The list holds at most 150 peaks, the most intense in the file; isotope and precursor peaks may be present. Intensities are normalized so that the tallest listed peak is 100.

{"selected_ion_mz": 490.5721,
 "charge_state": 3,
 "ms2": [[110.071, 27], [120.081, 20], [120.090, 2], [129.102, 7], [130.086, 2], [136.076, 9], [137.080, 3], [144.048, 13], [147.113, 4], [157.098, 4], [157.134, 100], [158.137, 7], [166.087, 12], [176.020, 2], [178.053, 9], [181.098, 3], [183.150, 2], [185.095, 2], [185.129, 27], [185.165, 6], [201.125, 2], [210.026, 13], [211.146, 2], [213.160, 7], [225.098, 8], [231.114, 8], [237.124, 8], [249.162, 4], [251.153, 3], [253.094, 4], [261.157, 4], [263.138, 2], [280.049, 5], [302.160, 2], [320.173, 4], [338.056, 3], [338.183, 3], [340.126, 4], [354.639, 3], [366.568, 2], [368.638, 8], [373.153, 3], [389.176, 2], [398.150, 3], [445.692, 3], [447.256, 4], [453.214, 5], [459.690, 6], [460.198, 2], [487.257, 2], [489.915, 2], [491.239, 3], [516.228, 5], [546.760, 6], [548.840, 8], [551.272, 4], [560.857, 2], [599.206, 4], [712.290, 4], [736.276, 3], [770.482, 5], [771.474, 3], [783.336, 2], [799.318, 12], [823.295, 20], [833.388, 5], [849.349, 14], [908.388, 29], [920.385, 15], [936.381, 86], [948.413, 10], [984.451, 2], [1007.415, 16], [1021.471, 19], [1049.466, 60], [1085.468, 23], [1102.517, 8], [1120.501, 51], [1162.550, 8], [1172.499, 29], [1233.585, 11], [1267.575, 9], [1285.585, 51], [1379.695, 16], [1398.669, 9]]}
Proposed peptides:
* ALLSHDSGSDHLAF - 99%
Formula: C64H96N18O22
Calculated mass: 1468.6947 Da
Bonds covered: 9 of 13
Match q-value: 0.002
Source protein: ATP-dependent RNA helicase DHX30 (DHX30, Q7L2E3)
Position in protein: 926-939
Organism: Homo sapiens
Neutral mass: 1468.694 Da
Order taken from the database: S7-H11
Assigned peaks: 166.087 -> y1; 237.124 -> y2; 833.388 -> y8; 948.413 -> y9; 1085.468 -> y10; 1172.499 -> y11; 1285.585 -> y12; 1398.669 -> y13; 185.129 -> b2; 1120.501 -> b11; 1233.585 -> b12; 1267.575 -> y12-H2O; 157.134 -> a2; 201.125 -> internal LS; 225.098 -> internal SH; 251.153 -> internal HL; 253.094 -> internal HD; 320.173 -> internal LSH-H2O; 338.183 -> internal LSH; 340.126 -> internal SHD; 453.214 -> internal LSHD; 110.071 -> imm. H; 120.081 -> imm. F; 158.137 -> a2 M+1

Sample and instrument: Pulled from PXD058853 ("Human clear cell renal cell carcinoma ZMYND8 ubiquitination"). Sample organism: Homo sapiens. Conditions of this sample: strain: HEK293T; material: cell lysate immunoprecipitate; genotype: overexpression of tagged ZMYND8, ubiquitin and SPOP. Digested with trypsin. MS used: LTQ Orbitrap Elite. The software merged each recognised isotope cluster into one peak at charge 1.